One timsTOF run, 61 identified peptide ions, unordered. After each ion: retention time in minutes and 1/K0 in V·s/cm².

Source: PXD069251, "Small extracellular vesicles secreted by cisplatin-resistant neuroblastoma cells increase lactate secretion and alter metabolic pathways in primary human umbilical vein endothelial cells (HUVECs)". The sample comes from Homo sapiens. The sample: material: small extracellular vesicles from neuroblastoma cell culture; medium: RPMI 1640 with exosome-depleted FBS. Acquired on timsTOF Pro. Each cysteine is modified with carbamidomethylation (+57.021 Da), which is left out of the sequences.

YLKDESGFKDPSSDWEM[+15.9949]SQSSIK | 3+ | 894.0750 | 25.9 min | 0.947
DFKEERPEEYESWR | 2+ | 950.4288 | 22.8 min | 1.091
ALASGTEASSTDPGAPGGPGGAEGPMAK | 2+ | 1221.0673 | 22.4 min | 1.210
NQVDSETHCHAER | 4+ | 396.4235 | 8.1 min | 0.696
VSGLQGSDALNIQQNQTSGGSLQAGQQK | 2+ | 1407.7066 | 28.3 min | 1.276
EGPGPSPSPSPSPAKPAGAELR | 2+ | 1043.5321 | 17.8 min | 1.131
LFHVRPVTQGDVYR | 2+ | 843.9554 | 21.8 min | 1.091
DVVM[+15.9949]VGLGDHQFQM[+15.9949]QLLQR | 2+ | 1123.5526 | 37.1 min | 1.237
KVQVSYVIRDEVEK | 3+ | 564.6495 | 20.6 min | 0.822
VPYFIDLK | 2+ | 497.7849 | 38.5 min | 0.829
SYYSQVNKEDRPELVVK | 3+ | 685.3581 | 21.2 min | 0.948
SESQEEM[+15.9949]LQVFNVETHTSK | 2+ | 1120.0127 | 28.1 min | 1.227
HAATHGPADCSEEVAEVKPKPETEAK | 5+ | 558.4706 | 12.0 min | 0.887
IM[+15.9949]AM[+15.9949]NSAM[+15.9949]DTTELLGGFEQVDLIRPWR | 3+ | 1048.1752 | 52.3 min | 1.174
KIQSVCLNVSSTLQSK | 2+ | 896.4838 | 26.3 min | 1.124
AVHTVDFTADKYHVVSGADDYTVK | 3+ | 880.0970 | 26.9 min | 1.022
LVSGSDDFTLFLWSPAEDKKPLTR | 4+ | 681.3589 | 46.2 min | 0.908
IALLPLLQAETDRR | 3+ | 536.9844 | 43.9 min | 0.807
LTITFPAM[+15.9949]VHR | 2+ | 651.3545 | 30.5 min | 0.965
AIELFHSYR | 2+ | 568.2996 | 25.3 min | 0.905
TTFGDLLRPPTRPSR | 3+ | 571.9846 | 28.8 min | 0.816
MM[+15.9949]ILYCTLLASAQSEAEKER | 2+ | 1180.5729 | 43.6 min | 1.336
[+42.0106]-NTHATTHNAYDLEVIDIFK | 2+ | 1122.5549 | 44.0 min | 1.241
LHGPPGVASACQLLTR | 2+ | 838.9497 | 30.1 min | 1.085
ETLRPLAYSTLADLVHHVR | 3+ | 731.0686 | 40.3 min | 1.000
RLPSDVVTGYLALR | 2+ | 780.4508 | 39.1 min | 1.043
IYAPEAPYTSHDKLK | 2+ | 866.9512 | 18.8 min | 1.097
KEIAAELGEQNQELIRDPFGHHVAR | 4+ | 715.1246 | 28.9 min | 0.949
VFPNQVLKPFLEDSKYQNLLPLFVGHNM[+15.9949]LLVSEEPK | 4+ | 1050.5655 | 55.5 min | 1.192
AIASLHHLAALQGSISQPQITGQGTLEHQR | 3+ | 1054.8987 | 31.1 min | 1.119
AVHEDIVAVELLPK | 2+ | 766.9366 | 36.7 min | 1.097
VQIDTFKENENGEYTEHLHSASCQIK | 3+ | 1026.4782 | 23.8 min | 1.047
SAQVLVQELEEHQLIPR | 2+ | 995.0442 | 42.9 min | 1.223
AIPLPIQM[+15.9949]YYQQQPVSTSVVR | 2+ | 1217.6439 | 43.1 min | 1.248
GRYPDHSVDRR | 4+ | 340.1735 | 8.9 min | 0.672
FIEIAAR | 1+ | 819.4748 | 23.4 min | 1.181
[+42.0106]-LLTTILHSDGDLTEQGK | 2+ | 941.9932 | 44.4 min | 1.149
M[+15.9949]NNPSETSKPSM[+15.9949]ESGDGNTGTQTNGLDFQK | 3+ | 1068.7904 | 18.0 min | 1.003
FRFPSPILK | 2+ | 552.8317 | 33.5 min | 0.887
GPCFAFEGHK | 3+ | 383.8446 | 18.2 min | 0.695
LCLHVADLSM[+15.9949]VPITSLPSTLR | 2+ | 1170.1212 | 47.4 min | 1.254
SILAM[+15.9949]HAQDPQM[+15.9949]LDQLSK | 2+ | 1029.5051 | 25.7 min | 1.176
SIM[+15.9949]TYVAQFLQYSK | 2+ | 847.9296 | 50.5 min | 1.096
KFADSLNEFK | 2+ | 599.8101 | 23.8 min | 0.908
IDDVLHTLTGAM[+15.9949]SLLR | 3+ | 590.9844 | 45.0 min | 0.827
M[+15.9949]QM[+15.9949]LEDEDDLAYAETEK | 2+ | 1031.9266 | 27.6 min | 1.154
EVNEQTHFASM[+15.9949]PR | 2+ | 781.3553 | 12.1 min | 1.020
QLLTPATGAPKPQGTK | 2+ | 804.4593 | 17.1 min | 1.106
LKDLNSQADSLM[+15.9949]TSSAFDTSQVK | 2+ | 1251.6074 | 28.5 min | 1.248
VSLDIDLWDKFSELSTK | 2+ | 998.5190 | 52.2 min | 1.177
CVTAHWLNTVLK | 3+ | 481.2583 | 33.7 min | 0.806
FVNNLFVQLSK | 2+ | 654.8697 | 42.0 min | 0.954
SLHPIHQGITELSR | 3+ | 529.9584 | 18.0 min | 0.798
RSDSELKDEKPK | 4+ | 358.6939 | 8.8 min | 0.694
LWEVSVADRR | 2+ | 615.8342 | 23.4 min | 0.939
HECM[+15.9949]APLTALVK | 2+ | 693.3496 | 23.8 min | 0.966
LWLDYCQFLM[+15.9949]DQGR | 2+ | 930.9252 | 48.4 min | 1.115
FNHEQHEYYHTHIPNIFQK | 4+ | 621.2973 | 23.6 min | 0.881
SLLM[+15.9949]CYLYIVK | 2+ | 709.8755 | 46.6 min | 1.004
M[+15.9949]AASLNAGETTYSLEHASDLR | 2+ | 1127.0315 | 29.9 min | 1.259
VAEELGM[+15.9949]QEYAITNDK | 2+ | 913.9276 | 26.1 min | 1.073